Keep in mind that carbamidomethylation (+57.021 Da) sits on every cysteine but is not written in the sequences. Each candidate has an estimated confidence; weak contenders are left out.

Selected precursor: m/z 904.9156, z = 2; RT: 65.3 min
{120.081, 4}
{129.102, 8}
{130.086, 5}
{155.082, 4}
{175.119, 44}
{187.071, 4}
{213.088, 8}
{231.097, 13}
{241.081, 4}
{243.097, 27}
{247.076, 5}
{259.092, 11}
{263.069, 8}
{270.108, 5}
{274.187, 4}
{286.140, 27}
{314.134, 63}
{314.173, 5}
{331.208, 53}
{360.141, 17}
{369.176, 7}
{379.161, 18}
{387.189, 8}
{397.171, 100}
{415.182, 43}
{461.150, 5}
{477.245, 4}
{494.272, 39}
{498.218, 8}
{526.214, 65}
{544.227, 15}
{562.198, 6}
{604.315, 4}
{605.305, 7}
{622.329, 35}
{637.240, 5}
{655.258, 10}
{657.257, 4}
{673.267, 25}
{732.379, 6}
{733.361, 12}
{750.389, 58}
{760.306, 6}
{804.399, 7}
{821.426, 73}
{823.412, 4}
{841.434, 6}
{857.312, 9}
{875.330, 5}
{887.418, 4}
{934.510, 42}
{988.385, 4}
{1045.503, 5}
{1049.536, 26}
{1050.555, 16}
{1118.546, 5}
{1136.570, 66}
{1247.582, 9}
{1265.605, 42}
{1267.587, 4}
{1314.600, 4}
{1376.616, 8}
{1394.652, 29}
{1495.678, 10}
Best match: (+27.99)-VDATEESDLAQQYGVR 90%
Mods: formylation on the N-terminus
Chemical formula: C75H117N21O31
Matched intensity: 85%
Protein match: Protein disulfide-isomerase (P4HB, P07237)
Species: Homo sapiens
Fragment assignments:
mz,ion
175.12,y1
187.07,int. DA
213.09,int. TE-H2O
231.10,int. TE
241.08,int. EE-H2O
243.10,b2
259.09,int. EE
274.19,y2
286.14,a3
314.13,b3
331.21,y3
360.14,int. TEE
387.19,a4
397.17,b4-H2O
415.18,b4
461.15,int. EESD
477.25,y4-NH3
494.27,y4
526.21,b5-H2O
544.23,b5
605.31,y5-NH3
622.33,y5
655.26,b6-H2O
673.27,b6
733.36,y6-NH3
750.39,y6
760.31,b7
804.40,y7-NH3
821.43,y7
857.31,b8-H2O
875.33,b8
934.51,y8
1049.54,y9
1136.57,y10
1265.61,y11
1394.65,y12

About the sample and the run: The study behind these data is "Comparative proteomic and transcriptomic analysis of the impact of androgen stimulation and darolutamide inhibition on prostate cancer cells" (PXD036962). The sample derives from Homo sapiens. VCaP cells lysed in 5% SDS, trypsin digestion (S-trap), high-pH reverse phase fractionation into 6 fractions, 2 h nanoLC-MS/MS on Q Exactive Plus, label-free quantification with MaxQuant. Sample conditions: strain: VCaP; material: prostate cancer cell line. The proteins underwent trypsin digestion. Run on Q Exactive Plus, fragmented with HCD.